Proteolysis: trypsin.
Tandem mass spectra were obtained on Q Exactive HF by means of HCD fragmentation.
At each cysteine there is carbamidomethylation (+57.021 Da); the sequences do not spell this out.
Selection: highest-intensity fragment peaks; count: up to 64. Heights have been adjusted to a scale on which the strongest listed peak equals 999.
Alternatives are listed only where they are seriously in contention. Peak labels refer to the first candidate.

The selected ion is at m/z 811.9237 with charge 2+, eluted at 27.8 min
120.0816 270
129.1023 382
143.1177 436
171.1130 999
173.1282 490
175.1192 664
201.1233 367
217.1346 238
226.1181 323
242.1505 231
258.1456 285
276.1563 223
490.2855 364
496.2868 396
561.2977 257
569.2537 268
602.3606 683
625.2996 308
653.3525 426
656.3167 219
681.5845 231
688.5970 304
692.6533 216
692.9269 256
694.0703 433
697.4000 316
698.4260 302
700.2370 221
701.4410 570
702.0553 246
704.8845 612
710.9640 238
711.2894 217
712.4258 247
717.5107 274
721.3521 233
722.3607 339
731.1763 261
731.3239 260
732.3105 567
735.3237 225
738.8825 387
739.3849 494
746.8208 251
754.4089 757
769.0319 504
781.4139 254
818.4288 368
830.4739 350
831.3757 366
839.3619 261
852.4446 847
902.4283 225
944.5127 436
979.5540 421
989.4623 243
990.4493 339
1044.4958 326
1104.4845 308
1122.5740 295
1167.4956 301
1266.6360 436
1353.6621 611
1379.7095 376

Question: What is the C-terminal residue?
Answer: It is lysine (K).

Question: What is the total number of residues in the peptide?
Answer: 16 residues in total.

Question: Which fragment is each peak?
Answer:
129.1023 → y1-H2O
143.1177 → a2
171.1130 → b2
258.1456 → y2-H2O
276.1563 → y2
490.2855 → y4
625.2996 → y12-NH3²⁺
653.3525 → y5
781.4139 → y6
852.4446 → y7
1122.5740 → y10
1266.6360 → y12
1353.6621 → y13

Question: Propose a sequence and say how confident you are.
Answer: VAVSGSGNVAQYTIEK
Match probability: 99%

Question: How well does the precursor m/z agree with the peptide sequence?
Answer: Theory gives m/z 811.9229; the error is then +1.0 ppm.